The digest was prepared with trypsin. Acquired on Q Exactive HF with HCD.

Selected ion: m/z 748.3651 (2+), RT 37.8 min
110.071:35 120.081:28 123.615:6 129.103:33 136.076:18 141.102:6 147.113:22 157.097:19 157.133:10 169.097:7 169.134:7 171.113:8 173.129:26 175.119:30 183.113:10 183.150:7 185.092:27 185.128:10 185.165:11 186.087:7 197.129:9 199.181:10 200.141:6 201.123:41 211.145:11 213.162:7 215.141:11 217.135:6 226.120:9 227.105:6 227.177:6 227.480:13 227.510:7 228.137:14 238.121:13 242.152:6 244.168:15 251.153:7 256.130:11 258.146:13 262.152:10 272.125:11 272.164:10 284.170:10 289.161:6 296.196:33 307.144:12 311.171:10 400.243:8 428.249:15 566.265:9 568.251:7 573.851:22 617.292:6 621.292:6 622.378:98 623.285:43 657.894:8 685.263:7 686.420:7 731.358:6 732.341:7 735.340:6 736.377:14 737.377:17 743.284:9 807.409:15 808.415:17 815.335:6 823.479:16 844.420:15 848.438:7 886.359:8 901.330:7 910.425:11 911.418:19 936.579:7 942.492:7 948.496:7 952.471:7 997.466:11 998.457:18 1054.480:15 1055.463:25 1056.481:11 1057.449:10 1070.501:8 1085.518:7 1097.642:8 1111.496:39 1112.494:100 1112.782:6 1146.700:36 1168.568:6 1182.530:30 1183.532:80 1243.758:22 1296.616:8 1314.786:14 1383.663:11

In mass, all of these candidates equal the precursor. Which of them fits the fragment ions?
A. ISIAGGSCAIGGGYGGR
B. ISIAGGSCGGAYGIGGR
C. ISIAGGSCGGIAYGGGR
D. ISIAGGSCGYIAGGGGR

ISIAGGSCAIGGGYGGR, choice A. Matched b and y fragment ions: 12 for A, 9 for B, 9 for C and 9 for D.

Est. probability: 99%
Matched peaks: immonium Y (136.076) | a2 (173.129) | y1 (175.119) | b2-H2O (183.113) | internal AGG (186.087) | b2 (201.123) | internal IAG (242.152) | y3 (289.161) | b3-H2O (296.196) | y6 (566.265) | y7 (623.285) | y8 (736.377) | y9 (807.409) | y10 (910.425) | y11 (997.466) | y12 (1054.480) | y13 (1111.496) | y14 (1182.530)